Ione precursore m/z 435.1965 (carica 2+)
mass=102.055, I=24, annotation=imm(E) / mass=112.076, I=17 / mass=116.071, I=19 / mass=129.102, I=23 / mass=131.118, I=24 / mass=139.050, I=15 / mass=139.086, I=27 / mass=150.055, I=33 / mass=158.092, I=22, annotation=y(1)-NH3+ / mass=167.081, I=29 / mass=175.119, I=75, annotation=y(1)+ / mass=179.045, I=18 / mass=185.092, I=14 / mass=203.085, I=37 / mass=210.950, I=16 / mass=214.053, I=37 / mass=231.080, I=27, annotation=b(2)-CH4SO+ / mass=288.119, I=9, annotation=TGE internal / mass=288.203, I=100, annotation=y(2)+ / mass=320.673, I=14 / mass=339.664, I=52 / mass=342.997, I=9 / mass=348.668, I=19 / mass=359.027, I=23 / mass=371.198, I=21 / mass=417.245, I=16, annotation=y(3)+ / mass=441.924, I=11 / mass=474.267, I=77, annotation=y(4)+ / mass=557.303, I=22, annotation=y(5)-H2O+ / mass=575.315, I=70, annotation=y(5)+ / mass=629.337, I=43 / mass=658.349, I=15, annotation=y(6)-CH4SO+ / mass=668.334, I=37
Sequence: M[Oxidation]M[Oxidation]TGELR
Estimated probability: 99%
Molecular formula: C33H60N10O13S2 | Monoisotopic mass: 868.3783 Da | Precursor error: +0.2 ppm | Intensity explained: 46% | Bond coverage: 5 of 6 | Protein: Lactoperoxidase (Lpo, A0ABK0KX43) | Position in protein: 583-589 | Observed mass: 868.378 Da

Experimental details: The sample was obtained from Rattus norvegicus. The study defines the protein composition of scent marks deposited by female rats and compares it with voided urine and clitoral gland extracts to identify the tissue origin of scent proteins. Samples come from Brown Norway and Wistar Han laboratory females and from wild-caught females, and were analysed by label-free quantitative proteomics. Sample details: method: nanoLC-MS/MS, data-dependent acquisition, label-free. Digestion enzyme: trypsin.